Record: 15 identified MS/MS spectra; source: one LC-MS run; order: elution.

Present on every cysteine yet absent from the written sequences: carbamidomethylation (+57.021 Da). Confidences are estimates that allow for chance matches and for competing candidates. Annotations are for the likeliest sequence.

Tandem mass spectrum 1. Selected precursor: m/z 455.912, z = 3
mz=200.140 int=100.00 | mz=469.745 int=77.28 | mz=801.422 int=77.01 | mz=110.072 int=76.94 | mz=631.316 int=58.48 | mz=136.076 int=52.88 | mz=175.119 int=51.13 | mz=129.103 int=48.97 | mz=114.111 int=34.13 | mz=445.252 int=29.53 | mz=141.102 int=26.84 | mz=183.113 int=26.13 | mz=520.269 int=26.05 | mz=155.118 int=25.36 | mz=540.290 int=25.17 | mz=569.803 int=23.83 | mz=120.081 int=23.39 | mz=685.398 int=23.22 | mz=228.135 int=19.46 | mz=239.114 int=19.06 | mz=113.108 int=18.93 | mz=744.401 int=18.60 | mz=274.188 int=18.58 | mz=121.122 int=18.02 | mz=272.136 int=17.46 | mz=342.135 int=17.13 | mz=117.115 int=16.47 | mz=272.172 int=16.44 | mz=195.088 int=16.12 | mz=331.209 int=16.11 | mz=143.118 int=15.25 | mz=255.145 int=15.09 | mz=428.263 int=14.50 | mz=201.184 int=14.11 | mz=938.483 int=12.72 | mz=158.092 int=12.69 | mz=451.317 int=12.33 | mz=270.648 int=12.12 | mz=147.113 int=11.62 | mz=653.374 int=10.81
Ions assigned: 175.119 -> y1 | 274.188 -> y2 | 331.209 -> y3 | 445.252 -> y4 | 631.316 -> y6 | 744.401 -> y7 | 801.422 -> y8 | 938.483 -> y9 | 469.745 -> y9++ | 520.269 -> y10++ | 569.803 -> y11++ | 228.135 -> b2 | 158.092 -> y1-NH3 | 200.140 -> a2 | 195.088 -> internal HG | 239.114 -> internal TH | 110.072 -> imm. H
Interpretation: NIVTHGIGENGVR
Probability correct: 99%
PTMs: none; Formula: C57H96N20O19; Calculated monoisotopic mass: 1364.7161 Da; Explained intensity: 57%

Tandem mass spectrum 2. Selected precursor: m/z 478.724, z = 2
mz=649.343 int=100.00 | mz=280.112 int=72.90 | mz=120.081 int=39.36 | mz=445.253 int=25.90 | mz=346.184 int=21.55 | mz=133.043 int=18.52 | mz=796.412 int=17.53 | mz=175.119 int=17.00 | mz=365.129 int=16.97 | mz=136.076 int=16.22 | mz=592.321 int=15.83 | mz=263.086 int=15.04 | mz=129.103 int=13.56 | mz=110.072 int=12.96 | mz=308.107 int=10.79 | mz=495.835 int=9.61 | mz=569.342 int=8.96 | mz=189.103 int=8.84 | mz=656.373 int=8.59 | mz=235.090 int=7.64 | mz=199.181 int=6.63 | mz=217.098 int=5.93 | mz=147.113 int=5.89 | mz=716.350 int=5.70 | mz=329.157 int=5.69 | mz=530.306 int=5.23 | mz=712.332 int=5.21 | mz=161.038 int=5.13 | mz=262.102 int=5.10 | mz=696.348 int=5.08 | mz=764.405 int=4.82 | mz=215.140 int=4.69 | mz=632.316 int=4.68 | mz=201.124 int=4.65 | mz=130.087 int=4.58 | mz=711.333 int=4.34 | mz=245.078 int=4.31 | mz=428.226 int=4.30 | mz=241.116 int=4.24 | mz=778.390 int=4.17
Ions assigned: 175.119 -> y1 | 346.184 -> y3 | 445.253 -> y4 | 592.321 -> y5 | 649.343 -> y6 | 796.412 -> y7 | 308.107 -> b2 | 365.129 -> b3 | 329.157 -> y3-NH3 | 428.226 -> y4-NH3 | 632.316 -> y6-NH3 | 133.043 -> a1 | 280.112 -> a2 | 120.081 -> imm. F
Interpretation: CFGFVGNR
Probability correct: 99%
PTMs: only the fixed ones; Formula: C42H61N13O11S; Calculated monoisotopic mass: 955.4334 Da; Explained intensity: 66%

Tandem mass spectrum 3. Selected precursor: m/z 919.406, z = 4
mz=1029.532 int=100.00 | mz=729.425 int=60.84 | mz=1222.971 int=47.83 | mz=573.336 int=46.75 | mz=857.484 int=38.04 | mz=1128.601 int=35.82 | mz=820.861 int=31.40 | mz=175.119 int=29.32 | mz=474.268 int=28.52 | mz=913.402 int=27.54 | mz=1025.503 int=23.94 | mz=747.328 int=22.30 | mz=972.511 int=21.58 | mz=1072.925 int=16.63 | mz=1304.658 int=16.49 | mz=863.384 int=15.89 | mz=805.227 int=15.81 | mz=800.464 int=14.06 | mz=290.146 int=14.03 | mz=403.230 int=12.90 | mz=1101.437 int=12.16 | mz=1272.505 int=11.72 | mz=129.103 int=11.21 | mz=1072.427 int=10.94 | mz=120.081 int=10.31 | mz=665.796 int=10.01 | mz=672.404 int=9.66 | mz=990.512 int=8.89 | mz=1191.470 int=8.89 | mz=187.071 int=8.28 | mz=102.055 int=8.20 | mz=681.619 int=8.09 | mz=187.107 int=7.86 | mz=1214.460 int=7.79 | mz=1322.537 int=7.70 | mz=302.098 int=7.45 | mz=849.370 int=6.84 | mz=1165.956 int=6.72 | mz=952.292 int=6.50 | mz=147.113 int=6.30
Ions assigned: 175.119 -> y1 | 290.146 -> y2 | 403.230 -> y3 | 474.268 -> y4 | 573.336 -> y5 | 672.404 -> y6 | 729.425 -> y7 | 800.464 -> y8 | 857.484 -> y9 | 972.511 -> y10 | 1029.532 -> y11 | 1128.601 -> y12 | 187.071 -> internal GE | 302.098 -> internal GED | 102.055 -> imm. E | 120.081 -> imm. F
Interpretation: VHDM[+15.9949]NHPPSGEYFGQCGGCGEDVVGDGAGVVALDR
Probability correct: 90%
PTMs: oxidation on M4; Formula: C152H228N46O55S3; Calculated monoisotopic mass: 3673.5620 Da; Explained intensity: 56%

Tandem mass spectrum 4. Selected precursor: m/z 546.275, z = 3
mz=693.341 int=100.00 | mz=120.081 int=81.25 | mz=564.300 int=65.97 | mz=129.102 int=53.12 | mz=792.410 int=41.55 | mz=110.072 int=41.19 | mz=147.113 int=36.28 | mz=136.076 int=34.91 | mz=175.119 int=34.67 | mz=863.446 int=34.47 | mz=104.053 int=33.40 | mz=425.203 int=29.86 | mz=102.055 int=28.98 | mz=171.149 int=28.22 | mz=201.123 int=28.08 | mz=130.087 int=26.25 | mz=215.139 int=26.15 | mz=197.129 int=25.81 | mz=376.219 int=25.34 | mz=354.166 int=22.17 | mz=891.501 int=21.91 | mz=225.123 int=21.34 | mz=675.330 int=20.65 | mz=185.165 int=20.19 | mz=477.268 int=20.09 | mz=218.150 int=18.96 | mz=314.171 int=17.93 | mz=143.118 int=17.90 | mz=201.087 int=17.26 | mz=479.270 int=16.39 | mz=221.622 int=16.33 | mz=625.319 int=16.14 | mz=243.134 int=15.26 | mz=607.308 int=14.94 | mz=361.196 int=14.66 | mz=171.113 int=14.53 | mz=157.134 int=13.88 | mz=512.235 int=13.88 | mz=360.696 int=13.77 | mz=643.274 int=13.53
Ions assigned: 147.113 -> y1 | 218.150 -> y2 | 376.219 -> y4 | 477.268 -> y5 | 564.300 -> y6 | 693.341 -> y7 | 792.410 -> y8 | 863.446 -> y9 | 243.134 -> b2 | 129.102 -> y1-H2O | 130.087 -> y1-NH3 | 201.123 -> y2-NH3 | 675.330 -> y7-H2O | 225.123 -> b2-H2O | 354.166 -> b3-H2O | 425.203 -> b4-H2O | 625.319 -> b6-H2O | 102.055 -> a1 | 215.139 -> a2 | 143.118 -> internal AV-CO | 171.113 -> internal AV | 201.087 -> internal EA | 314.171 -> internal LEA | 104.053 -> imm. M
Interpretation: ELEALSMAVESTGTAK
Probability correct: 99%
PTMs: none; Formula: C68H117N17O27S; Calculated monoisotopic mass: 1635.8026 Da; Explained intensity: 64%

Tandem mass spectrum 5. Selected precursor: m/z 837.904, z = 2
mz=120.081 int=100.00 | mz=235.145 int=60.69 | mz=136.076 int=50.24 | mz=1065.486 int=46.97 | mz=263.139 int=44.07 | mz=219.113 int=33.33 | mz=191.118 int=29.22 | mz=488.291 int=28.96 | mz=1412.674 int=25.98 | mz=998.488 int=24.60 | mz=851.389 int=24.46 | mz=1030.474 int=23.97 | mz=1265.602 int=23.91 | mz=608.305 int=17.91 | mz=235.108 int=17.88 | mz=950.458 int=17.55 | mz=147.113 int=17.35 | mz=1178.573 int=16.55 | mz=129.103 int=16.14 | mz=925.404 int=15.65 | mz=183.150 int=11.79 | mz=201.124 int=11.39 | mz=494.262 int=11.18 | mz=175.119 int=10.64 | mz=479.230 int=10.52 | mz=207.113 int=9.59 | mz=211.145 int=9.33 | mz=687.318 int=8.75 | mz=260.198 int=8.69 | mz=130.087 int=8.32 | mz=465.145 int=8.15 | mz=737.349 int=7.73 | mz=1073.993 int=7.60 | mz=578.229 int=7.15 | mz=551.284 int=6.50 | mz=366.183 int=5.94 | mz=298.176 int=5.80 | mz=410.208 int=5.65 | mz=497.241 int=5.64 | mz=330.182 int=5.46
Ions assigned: 147.113 -> y1 | 494.262 -> y4 | 551.284 -> y5 | 608.305 -> y6 | 737.349 -> y7 | 851.389 -> y8 | 950.458 -> y9 | 1065.486 -> y10 | 1178.573 -> y11 | 1265.602 -> y12 | 1412.674 -> y13 | 263.139 -> b2 | 410.208 -> b3 | 497.241 -> b4 | 129.103 -> y1-H2O | 130.087 -> y1-NH3 | 479.230 -> b4-H2O | 235.145 -> a2 | 201.124 -> internal SI | 207.113 -> internal FS-CO | 235.108 -> internal FS | 120.081 -> imm. F | 136.076 -> imm. Y
Interpretation: YVFSIDVNEGGPSYK
Probability correct: 99%
PTMs: none; Formula: C77H111N17O25; Calculated monoisotopic mass: 1673.7937 Da; Explained intensity: 69%

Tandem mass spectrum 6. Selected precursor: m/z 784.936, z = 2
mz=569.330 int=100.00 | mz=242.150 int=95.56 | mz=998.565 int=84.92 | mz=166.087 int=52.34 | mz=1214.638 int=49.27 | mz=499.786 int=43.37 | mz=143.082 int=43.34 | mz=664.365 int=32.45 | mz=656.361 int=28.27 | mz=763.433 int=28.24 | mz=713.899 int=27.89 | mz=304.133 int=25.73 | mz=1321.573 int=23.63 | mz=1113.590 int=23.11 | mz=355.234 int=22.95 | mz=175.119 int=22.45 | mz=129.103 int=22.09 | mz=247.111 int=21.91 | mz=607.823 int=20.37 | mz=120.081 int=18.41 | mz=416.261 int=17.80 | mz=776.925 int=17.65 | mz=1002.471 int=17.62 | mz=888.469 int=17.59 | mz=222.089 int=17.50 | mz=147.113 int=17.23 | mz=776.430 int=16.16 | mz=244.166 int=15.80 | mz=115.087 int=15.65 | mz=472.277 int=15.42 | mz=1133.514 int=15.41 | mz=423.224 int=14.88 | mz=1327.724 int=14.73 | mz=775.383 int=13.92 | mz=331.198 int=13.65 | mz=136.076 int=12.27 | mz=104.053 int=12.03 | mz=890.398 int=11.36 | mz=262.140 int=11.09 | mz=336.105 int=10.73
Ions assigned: 175.119 -> y1 | 416.261 -> y3 | 998.565 -> y8 | 499.786 -> y8++ | 1113.590 -> y9 | 1214.638 -> y10 | 607.823 -> y10++ | 1327.724 -> y11 | 664.365 -> y11++ | 713.899 -> y12++ | 143.082 -> b1 | 242.150 -> b2 | 355.234 -> b3 | 115.087 -> a1 | 776.430 -> prec-NH3++ | 776.925 -> prec-NH3++ 13C
Interpretation: [+43.0058]-VVITDPEKLDQIR
Probability correct: 99%
PTMs: carbamylation on the N-terminus; Formula: C68H117N19O23; Calculated monoisotopic mass: 1567.8570 Da; Explained intensity: 50%

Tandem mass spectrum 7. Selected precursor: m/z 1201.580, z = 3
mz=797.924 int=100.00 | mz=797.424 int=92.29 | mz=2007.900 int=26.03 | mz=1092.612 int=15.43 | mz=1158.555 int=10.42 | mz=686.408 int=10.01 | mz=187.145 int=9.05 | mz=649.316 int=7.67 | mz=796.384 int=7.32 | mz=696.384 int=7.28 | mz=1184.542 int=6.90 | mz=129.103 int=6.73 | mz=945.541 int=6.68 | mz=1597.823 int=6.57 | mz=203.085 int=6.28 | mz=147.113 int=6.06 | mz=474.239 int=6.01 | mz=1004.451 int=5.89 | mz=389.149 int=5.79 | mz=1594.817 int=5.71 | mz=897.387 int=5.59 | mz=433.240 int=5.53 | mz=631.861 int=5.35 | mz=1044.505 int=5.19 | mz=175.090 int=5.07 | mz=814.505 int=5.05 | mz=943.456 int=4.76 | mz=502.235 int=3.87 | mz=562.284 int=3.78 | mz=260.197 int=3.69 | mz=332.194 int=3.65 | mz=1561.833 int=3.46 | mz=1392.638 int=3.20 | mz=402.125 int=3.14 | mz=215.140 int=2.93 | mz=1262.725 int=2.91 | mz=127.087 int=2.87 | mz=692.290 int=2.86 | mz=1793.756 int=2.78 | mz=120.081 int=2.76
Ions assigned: 147.113 -> y1 | 260.197 -> y2 | 187.145 -> y3++ | 686.408 -> y6 | 814.505 -> y7 | 945.541 -> y8 | 1092.612 -> y9 | 1262.725 -> y11 | 631.861 -> y11++ | 696.384 -> y12++ | 797.424 -> y14++ | 129.103 -> y1-H2O | 175.090 -> internal MA-CO | 203.085 -> internal MA | 389.149 -> internal AMEG | 120.081 -> imm. F | 797.924 -> y14++ 13C
Interpretation: [-17.0265]-QKEVHGMAQPSQNNYWKAMEGIFMKPSELLK
Probability correct: 90%
PTMs: cyclisation to pyroglutamate on the N-terminus; Formula: C161H248N42O46S3; Calculated monoisotopic mass: 3601.7520 Da; Explained intensity: 68%

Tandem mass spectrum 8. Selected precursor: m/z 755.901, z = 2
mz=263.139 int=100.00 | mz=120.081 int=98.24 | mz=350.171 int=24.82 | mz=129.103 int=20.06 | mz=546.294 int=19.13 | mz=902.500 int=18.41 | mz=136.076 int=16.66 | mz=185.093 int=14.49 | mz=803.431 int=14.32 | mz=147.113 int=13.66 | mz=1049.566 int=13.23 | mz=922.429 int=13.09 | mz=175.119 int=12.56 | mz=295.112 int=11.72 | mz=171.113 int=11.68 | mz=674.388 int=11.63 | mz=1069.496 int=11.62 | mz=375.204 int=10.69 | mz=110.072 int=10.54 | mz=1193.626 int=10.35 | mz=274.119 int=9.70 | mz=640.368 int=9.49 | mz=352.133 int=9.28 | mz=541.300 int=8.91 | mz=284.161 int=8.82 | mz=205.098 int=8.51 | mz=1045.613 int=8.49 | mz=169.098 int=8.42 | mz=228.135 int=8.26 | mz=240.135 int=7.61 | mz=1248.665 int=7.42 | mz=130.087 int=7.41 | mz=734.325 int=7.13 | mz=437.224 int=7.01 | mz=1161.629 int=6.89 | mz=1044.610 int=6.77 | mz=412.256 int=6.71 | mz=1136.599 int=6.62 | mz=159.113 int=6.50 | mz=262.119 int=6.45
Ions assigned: 263.139 -> y2 | 350.171 -> y3 | 546.294 -> y5 | 674.388 -> y6 | 803.431 -> y7 | 902.500 -> y8 | 1049.566 -> y9 | 1136.599 -> y10 | 1193.626 -> y11 | 171.113 -> b2 | 375.204 -> b4 | 1161.629 -> b11 | 1248.665 -> b12 | 185.093 -> internal SP | 205.098 -> internal GF | 262.119 -> internal GFG | 284.161 -> internal PVS | 412.256 -> internal KPVS | 120.081 -> imm. F
Interpretation: LGFGSFVEKPVSPF
Probability correct: 99%
PTMs: none; Formula: C74H107N15O19; Calculated monoisotopic mass: 1509.7868 Da; Explained intensity: 65%

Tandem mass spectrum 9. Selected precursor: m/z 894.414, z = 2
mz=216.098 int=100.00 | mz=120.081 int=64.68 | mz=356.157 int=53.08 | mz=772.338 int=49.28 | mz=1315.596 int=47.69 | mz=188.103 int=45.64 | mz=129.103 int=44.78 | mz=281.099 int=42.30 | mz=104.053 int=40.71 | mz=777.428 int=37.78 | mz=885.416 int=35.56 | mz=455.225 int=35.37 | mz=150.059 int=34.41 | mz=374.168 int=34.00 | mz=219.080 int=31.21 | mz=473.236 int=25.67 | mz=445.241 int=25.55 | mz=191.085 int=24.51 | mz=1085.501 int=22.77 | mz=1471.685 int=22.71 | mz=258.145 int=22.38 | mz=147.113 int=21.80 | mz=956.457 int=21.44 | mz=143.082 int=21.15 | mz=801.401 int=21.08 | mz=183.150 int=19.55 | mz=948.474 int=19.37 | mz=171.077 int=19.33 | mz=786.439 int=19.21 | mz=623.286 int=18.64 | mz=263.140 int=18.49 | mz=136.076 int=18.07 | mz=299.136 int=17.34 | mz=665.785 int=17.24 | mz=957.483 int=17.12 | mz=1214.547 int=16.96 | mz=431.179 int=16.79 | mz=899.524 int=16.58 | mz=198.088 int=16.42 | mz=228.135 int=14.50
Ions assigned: 150.059 -> y1 | 281.099 -> y2 | 772.338 -> y6 | 885.416 -> y7 | 956.457 -> y8 | 1085.501 -> y9 | 1214.547 -> y10 | 1315.596 -> y11 | 1471.685 -> y13 | 216.098 -> b2 | 374.168 -> b4 | 473.236 -> b5 | 198.088 -> b2-H2O | 299.136 -> b3-H2O | 356.157 -> b4-H2O | 455.225 -> b5-H2O | 188.103 -> a2 | 445.241 -> a5 | 191.085 -> internal SM-CO | 219.080 -> internal SM | 258.145 -> internal KE | 431.179 -> internal TEEA | 104.053 -> imm. M | 120.081 -> imm. F
Interpretation: NTTGVTEEALKEFSMM
Probability correct: 99%
PTMs: none; Formula: C75H122N18O28S2; Calculated monoisotopic mass: 1786.8117 Da; Explained intensity: 71%

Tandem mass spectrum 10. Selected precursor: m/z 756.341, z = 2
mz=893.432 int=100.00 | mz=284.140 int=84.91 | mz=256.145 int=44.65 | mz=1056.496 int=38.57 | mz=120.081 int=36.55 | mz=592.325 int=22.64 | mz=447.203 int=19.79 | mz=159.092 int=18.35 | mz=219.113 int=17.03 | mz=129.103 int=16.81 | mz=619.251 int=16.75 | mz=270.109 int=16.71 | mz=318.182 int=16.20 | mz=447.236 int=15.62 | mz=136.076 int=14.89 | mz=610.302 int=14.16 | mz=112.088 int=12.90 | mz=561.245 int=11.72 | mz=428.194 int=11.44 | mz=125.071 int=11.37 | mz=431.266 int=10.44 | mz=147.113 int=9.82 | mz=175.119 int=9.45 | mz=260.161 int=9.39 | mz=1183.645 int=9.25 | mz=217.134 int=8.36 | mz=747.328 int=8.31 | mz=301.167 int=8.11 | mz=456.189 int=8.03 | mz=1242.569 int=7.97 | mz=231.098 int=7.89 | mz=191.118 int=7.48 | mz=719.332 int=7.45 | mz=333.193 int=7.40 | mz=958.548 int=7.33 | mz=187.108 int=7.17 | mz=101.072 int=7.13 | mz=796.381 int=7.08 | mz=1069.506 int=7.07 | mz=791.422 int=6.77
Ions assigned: 147.113 -> y1 | 333.193 -> y2 | 447.236 -> y3 | 610.302 -> y4 | 796.381 -> y5 | 893.432 -> y6 | 1056.496 -> y7 | 1242.569 -> y8 | 270.109 -> b3 | 456.189 -> b4 | 619.251 -> b5 | 129.103 -> y1-H2O | 428.194 -> a4 | 256.145 -> internal PW-CO | 284.140 -> internal PW | 447.203 -> internal PWY | 561.245 -> internal PWYN | 747.328 -> internal PWYNW | 136.076 -> imm. Y | 159.092 -> imm. W
Interpretation: GDPWYPWYNWK
Probability correct: 99%
PTMs: none; Formula: C77H90N16O17; Calculated monoisotopic mass: 1510.6670 Da; Explained intensity: 67%

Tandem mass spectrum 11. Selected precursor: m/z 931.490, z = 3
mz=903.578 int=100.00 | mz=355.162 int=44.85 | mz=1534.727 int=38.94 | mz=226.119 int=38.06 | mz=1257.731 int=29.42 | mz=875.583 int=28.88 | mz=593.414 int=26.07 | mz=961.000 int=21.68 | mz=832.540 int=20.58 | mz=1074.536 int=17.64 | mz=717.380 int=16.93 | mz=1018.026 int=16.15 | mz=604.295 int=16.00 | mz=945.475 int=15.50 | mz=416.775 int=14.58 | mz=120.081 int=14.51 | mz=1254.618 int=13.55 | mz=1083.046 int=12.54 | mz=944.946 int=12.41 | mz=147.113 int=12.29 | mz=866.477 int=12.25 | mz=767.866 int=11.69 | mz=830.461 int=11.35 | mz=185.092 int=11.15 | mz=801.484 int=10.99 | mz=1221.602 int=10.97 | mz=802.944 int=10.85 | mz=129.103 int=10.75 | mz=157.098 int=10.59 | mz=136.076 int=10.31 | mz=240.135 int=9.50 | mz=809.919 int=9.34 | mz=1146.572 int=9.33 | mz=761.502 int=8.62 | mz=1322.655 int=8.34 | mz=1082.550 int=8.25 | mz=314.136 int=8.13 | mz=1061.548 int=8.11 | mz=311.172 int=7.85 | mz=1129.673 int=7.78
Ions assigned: 147.113 -> y1 | 604.295 -> y5 | 717.380 -> y6 | 830.461 -> y7 | 1074.536 -> y9 | 1221.602 -> y10 | 1322.655 -> y11 | 1534.727 -> y13 | 767.866 -> y13++ | 944.946 -> y16++ | 593.414 -> b5 | 761.502 -> b7 | 832.540 -> b8 | 416.775 -> b8++ | 903.578 -> b9 | 1257.731 -> b12 | 129.103 -> y1-H2O | 875.583 -> a9 | 226.119 -> internal PQ | 240.135 -> internal PAA | 311.172 -> internal PAAA | 314.136 -> internal PDT | 355.162 -> internal PQE | 120.081 -> imm. F
Interpretation: LRPLIPAAAPQEPDTFEDIINDVEK isolated at M+1
Probability correct: 90%
PTMs: none; Formula: C125H199N31O41; Calculated monoisotopic mass: 2790.4440 Da; Explained intensity: 73%

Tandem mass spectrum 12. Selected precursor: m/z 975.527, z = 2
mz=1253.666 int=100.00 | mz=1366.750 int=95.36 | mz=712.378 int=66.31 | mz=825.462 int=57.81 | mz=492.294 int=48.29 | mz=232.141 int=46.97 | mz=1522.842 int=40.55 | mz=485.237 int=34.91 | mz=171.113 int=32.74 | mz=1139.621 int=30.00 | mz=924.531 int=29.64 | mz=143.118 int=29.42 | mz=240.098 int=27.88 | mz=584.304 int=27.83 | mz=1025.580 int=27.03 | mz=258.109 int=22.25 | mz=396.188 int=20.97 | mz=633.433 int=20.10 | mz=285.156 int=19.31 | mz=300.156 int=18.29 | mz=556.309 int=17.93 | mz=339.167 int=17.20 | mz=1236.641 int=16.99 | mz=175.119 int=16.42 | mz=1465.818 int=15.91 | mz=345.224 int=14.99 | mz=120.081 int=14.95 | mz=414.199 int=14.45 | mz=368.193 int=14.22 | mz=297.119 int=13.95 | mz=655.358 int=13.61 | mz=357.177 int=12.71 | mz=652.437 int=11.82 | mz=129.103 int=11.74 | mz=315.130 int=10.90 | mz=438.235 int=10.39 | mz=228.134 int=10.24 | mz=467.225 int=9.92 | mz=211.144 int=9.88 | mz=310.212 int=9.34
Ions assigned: 175.119 -> y1 | 232.141 -> y2 | 345.224 -> y3 | 492.294 -> y4 | 655.358 -> y5 | 712.378 -> y6 | 825.462 -> y7 | 924.531 -> y8 | 1025.580 -> y9 | 1139.621 -> y10 | 1253.666 -> y11 | 1366.750 -> y12 | 1465.818 -> y13 | 1522.842 -> y14 | 171.113 -> b2 | 300.156 -> b3 | 485.237 -> b5 | 584.304 -> b6 | 1236.641 -> y11-NH3 | 467.225 -> b5-H2O | 143.118 -> a2 | 556.309 -> a6 | 228.134 -> internal IN | 240.098 -> internal EQ-H2O | 258.109 -> internal EQ | 285.156 -> internal QGV | 297.119 -> internal EQG-H2O | 315.130 -> internal EQG | 339.167 -> internal VEQ-H2O | 357.177 -> internal VEQ | 414.199 -> internal VEQG | 120.081 -> imm. F
Interpretation: AVEQGVINNTVLGYFIGR
Probability correct: 99%
PTMs: none; Formula: C88H140N24O26; Calculated monoisotopic mass: 1949.0371 Da; Explained intensity: 90%

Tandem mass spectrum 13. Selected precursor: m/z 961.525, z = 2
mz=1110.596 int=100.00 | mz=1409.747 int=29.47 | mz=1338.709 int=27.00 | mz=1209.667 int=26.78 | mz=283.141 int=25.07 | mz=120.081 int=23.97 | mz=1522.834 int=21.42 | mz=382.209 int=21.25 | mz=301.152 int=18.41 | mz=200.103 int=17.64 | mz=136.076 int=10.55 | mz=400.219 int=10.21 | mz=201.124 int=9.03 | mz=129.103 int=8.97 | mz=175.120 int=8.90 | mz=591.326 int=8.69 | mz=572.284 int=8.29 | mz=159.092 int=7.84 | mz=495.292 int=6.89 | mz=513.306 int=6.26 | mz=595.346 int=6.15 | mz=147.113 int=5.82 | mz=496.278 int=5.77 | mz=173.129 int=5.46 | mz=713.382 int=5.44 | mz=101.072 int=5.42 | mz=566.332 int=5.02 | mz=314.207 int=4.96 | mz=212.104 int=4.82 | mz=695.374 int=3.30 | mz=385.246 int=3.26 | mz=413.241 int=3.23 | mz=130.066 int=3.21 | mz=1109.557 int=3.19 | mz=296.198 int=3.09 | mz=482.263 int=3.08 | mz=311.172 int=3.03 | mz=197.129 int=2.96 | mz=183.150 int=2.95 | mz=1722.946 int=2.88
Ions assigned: 175.120 -> y1 | 572.284 -> y4 | 1110.596 -> y9 | 1209.667 -> y10 | 1338.709 -> y11 | 1409.747 -> y12 | 1522.834 -> y13 | 1722.946 -> y15 | 200.103 -> b2 | 301.152 -> b3 | 400.219 -> b4 | 513.306 -> b5 | 713.382 -> b7 | 283.141 -> b3-H2O | 382.209 -> b4-H2O | 495.292 -> b5-H2O | 496.278 -> b5-NH3 | 566.332 -> b6-H2O | 695.374 -> b7-H2O | 173.129 -> internal TV-CO | 197.129 -> internal VP | 201.124 -> internal TV | 296.198 -> internal TVL-H2O | 314.207 -> internal TVL | 385.246 -> internal TVLA | 413.241 -> internal VLAE | 101.072 -> imm. Q | 120.081 -> imm. F | 136.076 -> imm. Y
Interpretation: AQTVLAEVPTQLVSYFR
Probability correct: 99%
PTMs: none; Formula: C88H140N22O26; Calculated monoisotopic mass: 1921.0309 Da; Explained intensity: 88%

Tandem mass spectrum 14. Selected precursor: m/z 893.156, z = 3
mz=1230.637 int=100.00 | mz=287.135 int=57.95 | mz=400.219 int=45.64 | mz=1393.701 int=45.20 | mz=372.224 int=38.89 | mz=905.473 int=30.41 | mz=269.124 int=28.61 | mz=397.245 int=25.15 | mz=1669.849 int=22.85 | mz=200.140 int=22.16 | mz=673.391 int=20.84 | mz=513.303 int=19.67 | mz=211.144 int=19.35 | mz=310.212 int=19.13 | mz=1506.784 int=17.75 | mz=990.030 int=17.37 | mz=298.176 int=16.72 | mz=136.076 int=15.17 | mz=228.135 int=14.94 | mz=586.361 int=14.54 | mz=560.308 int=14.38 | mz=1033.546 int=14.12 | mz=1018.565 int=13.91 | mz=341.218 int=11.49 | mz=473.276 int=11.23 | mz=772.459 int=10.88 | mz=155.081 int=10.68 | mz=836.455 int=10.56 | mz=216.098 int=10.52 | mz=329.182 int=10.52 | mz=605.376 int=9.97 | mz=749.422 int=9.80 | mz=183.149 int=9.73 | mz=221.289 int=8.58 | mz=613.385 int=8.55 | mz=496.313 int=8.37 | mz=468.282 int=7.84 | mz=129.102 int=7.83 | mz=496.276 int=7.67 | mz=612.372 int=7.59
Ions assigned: 905.473 -> y8 | 1018.565 -> y9 | 1230.637 -> y11 | 1393.701 -> y12 | 1506.784 -> y13 | 1669.849 -> y14 | 990.030 -> y17++ | 1033.546 -> y18++ | 287.135 -> b3 | 400.219 -> b4 | 513.303 -> b5 | 612.372 -> b6 | 129.102 -> y1-H2O | 155.081 -> b2-H2O | 269.124 -> b3-H2O | 496.276 -> b5-NH3 | 372.224 -> a4 | 183.149 -> internal PL-CO | 200.140 -> internal NI-CO | 211.144 -> internal PL | 216.098 -> internal TN | 228.135 -> internal NI | 298.176 -> internal SPL | 310.212 -> internal PLV | 329.182 -> internal TNI | 341.218 -> internal NIL | 397.245 -> internal LVSP | 468.282 -> internal IPKE | 473.276 -> internal PLVY | 586.361 -> internal PLVYL | 749.422 -> internal PLVYLY | 136.076 -> imm. Y
Interpretation: ATNILVSPLVYLYPDIPKEEAFGK
Probability correct: 90%
PTMs: none; Formula: C127H197N27O36; Calculated monoisotopic mass: 2676.4415 Da; Explained intensity: 88%

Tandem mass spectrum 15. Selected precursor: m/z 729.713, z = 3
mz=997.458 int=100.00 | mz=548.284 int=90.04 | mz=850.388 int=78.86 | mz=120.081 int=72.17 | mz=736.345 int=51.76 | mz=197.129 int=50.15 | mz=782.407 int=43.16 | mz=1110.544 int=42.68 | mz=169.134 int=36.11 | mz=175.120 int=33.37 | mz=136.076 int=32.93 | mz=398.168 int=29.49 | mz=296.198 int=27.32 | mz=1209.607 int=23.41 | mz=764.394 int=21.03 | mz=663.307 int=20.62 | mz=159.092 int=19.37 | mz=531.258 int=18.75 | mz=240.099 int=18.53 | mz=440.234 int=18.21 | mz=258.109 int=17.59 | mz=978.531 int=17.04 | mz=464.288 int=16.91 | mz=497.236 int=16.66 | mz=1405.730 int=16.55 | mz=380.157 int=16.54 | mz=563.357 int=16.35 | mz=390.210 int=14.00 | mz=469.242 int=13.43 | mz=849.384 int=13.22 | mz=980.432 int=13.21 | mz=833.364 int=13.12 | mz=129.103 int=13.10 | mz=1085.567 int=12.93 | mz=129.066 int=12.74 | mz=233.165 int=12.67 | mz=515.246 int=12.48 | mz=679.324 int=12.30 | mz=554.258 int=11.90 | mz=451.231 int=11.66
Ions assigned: 175.120 -> y1 | 451.231 -> y3 | 548.284 -> y4 | 679.324 -> y5 | 736.345 -> y6 | 850.388 -> y7 | 997.458 -> y8 | 1110.544 -> y9 | 1209.607 -> y10 | 1405.730 -> y12 | 258.109 -> b2 | 515.246 -> b5 | 782.407 -> b8 | 978.531 -> b10 | 531.258 -> y4-NH3 | 833.364 -> y7-NH3 | 980.432 -> y8-NH3 | 240.099 -> b2-H2O | 398.168 -> b4-H2O | 497.236 -> b5-H2O | 554.258 -> b6-H2O | 764.394 -> b8-H2O | 169.134 -> internal PV-CO | 197.129 -> internal PV | 296.198 -> internal PVV | 120.081 -> imm. F
Interpretation: EQTGVGPLPVVLFNGMPFER
Probability correct: 99%
PTMs: none; Formula: C100H155N25O28S; Calculated monoisotopic mass: 2186.1194 Da; Explained intensity: 79%

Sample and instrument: The biological source of the sample is Homo sapiens. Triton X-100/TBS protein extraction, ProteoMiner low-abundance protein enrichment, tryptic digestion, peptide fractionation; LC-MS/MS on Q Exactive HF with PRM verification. The data were collected using HCD fragmentation.